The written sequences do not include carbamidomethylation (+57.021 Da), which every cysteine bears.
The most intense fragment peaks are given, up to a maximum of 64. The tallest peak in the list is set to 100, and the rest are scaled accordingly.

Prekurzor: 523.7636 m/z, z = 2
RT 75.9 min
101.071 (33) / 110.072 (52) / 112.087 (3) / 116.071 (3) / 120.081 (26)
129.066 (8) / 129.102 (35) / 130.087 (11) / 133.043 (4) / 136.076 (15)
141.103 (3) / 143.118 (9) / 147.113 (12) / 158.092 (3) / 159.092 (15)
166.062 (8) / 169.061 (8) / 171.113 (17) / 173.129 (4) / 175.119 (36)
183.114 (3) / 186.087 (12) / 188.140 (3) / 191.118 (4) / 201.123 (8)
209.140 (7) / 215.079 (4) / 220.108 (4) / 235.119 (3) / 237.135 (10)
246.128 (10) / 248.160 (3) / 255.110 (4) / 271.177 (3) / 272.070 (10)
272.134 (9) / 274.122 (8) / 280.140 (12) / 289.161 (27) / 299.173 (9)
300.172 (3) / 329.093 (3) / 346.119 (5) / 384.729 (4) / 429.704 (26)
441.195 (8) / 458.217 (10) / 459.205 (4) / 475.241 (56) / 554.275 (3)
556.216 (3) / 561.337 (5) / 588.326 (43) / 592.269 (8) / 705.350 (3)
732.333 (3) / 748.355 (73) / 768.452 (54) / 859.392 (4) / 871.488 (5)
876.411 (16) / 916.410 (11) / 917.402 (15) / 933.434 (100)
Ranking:
#1 IGQCLWNR	99%
Precursor mass error: -0.1 ppm
Bond coverage: 7 of 7
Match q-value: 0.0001
Order not shown by the fragments: none
Interpreted peaks:
immonium Q 101.071
immonium R-NH3 112.087
immonium C(cam) 133.043
a2 143.118
y1-NH3 158.092
immonium W 159.092
b2 171.113
y1 175.119
internal GQ 186.087
internal CL-CO 246.128
a3 271.177
y2-NH3 272.134
internal CL 274.122
y2 289.161
b3 299.173
internal LW 300.172
internal GQC 346.119
b4-H2O 441.195
y3-NH3 458.217
b4 459.205
y3 475.241
b5-H2O 554.275
y4 588.326
y5 748.355
y6-NH3 859.392
y6 876.411
y7-NH3 916.410
y7 933.434

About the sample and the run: Protein cleavage by trypsin. The experiment used Q Exactive as its mass spectrometer.